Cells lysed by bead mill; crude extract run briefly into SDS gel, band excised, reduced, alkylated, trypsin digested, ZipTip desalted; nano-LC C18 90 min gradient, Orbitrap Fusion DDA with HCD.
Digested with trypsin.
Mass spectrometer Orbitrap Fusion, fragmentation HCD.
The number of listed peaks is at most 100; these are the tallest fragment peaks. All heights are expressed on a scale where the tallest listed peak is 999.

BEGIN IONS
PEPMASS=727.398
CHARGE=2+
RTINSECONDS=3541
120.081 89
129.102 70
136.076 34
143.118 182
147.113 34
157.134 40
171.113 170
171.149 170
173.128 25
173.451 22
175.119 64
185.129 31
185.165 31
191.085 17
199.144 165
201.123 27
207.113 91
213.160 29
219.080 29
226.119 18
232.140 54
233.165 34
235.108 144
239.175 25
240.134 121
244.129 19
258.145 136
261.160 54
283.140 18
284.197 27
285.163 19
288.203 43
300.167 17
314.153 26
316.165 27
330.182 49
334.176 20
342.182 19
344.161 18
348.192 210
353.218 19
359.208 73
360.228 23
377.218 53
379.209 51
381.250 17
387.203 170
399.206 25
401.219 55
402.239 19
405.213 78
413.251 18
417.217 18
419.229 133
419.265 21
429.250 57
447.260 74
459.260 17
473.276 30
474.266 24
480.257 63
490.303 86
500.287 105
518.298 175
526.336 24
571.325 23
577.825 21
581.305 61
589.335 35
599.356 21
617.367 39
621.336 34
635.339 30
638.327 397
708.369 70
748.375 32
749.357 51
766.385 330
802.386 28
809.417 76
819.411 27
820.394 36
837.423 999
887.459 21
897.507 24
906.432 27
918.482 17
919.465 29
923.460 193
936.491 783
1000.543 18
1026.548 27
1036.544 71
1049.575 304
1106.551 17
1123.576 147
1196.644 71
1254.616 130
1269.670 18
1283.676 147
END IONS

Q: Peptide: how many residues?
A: The peptide has 14 residues.

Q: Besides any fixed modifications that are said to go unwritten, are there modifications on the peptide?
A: Modifications to report: none.

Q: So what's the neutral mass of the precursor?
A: M = (m/z − 1.00728) × 2 = 1452.781 Da.

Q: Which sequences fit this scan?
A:
- AVSFLVAQGTTFGR: 0.99

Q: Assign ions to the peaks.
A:
  120.08 immonium F
  143.12 a2
  171.11 b2
  175.12 y1
  185.17 int(LV-CO)
  207.11 int(SF-CO)
  213.16 int(LV)
  232.14 y2
  233.17 int(FL-CO)
  235.11 int(SF)
  240.13 b3-H2O
  258.15 b3
  261.16 int(FL)
  284.20 int(LVA)
  316.17 int(VSF-H2O)
  330.18 int(SFL-H2O)
  334.18 int(VSF)
  348.19 int(SFL)
  360.23 int(FLV)
  377.22 a4
  379.21 y3
  387.20 b4-H2O
  405.21 b4
  447.26 int(VSFL)
  480.26 y4
  490.30 a5
  500.29 b5-H2O
  518.30 b5
  581.31 y5
  599.36 b6-H2O
  617.37 b6
  638.33 y6
  748.38 y7-H2O
  749.36 y7-NH3
  766.39 y7
  819.41 y8-H2O
  820.39 y8-NH3
  837.42 y8
  918.48 y9-H2O
  919.47 y9-NH3
  936.49 y9
  1049.58 y10
  1196.64 y11
  1283.68 y12
Likely co-fragmented peptide: VVMSLNTSFGEIR (2+), giving b2 199.14, y2 288.20, b4 417.22, y4 474.27, y5 621.34, y6 708.37, y7 809.42, y8 923.46, y9 1036.54, y10 1123.58, y11 1254.62